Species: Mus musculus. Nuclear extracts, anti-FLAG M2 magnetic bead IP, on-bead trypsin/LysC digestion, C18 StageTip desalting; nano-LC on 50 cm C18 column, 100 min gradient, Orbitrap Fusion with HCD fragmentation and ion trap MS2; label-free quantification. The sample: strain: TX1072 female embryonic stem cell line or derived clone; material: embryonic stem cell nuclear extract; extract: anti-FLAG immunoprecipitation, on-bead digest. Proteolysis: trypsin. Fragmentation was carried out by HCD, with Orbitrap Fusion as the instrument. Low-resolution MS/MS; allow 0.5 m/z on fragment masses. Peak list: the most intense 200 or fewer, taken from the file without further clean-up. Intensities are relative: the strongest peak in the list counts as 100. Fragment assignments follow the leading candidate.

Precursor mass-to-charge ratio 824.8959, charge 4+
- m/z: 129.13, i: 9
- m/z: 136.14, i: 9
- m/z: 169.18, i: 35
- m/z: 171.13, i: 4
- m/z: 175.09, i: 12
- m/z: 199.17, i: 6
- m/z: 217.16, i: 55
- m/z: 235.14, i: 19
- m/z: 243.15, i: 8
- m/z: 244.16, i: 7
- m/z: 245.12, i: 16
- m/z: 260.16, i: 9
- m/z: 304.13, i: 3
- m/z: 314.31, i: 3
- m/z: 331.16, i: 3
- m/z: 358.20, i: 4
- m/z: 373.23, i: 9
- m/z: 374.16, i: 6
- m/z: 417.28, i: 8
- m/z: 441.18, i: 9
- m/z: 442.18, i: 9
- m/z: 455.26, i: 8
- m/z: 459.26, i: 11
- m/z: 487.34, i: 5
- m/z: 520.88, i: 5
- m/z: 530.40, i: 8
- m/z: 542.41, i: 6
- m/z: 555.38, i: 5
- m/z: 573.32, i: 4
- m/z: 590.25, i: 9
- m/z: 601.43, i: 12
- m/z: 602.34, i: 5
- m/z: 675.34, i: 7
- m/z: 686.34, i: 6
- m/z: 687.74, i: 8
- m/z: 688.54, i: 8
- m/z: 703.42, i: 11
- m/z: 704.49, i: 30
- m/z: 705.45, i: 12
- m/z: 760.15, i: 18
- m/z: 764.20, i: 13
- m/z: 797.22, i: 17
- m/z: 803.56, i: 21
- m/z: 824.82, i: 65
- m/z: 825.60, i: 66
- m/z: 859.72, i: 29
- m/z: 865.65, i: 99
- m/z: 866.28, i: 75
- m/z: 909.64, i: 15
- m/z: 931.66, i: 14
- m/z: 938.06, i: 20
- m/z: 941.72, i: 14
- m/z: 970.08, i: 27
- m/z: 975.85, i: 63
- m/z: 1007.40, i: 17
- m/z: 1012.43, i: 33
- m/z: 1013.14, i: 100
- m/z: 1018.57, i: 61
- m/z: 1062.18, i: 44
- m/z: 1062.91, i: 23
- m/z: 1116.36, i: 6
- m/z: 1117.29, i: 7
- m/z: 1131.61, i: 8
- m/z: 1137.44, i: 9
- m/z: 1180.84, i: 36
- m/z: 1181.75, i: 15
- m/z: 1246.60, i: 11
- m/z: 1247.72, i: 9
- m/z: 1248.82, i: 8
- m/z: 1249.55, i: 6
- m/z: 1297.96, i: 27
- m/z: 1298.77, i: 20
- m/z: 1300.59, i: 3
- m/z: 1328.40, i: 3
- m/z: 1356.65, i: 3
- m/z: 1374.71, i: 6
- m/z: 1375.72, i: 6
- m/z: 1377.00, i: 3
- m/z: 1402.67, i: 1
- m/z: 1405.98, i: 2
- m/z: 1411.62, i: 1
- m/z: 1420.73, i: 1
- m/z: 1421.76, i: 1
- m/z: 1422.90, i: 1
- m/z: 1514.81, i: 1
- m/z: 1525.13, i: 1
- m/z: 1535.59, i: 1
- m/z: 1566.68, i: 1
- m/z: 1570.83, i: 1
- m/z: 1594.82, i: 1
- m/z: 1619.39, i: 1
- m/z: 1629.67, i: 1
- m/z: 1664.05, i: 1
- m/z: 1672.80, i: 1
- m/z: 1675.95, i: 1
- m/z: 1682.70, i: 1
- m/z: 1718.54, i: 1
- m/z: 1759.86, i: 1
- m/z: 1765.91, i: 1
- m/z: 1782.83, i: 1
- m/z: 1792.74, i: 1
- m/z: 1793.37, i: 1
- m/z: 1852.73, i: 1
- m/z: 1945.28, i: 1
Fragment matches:
  175.09 y1
  304.13 y2
  417.28 y3
  530.40 y4
  601.43 y5
  704.49 y6
  803.56 y7
  931.66 y8
  1131.61 y10
  1246.60 y11
  1374.71 y12
  542.41 y14^3
  1137.44 y19^2
  1180.84 y20^2
  1249.55 y21^2
  1297.96 y22^2
  975.85 y25^3
  1018.57 y26^3
  1062.18 y27^3
  245.12 b2
  373.23 b3
  487.34 b4
  703.42 b6
  1672.80 b14
  1356.65 y12-H2O
  1007.40 b9-NH3
  217.16 a2
  459.26 a4
  675.34 a6
  136.14 imm Y
  602.34 y5 iso1
  705.45 y6 iso1
  1375.72 y12 iso1
Possible identities:
1. IMQNTDPHSQEYVEHLKDEAQVCAIIER - 0.99
Formula: C140H222N40O48S2
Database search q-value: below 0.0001
Protein match: Eukaryotic translation initiation factor 3 subunit C (Eif3c, Q8R1B4)
Precursor neutral mass: 3295.554 Da